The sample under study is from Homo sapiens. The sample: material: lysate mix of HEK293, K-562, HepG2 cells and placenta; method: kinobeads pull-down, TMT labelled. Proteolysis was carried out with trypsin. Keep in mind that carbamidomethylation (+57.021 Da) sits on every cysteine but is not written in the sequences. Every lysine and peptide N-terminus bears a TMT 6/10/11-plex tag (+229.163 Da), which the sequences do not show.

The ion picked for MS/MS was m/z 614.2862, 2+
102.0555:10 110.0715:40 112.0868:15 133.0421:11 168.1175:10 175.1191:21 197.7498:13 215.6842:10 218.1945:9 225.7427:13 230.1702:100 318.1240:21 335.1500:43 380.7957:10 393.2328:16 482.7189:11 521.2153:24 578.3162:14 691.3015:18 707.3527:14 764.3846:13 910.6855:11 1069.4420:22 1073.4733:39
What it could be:
* YANEGECR (prob. 99%)
PTMs: only the fixed ones
Calculated monoisotopic mass: 1226.5553 Da
Precursor error: +2.1 ppm
Bond coverage: 6 of 7
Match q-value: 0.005
Species: Homo sapiens
Measured neutral mass: 1226.558 Da
Fragment matches: 102.0555: Imm-E, 112.0868: Imm-R-NH3, 133.0421: Imm-C(cam), 175.1191: y1, 230.1702: whole tag, 318.1240: y2-NH3, 335.1500: y2, 393.2328: b1, 521.2153: y4, 578.3162: b3, 707.3527: b4, 764.3846: b5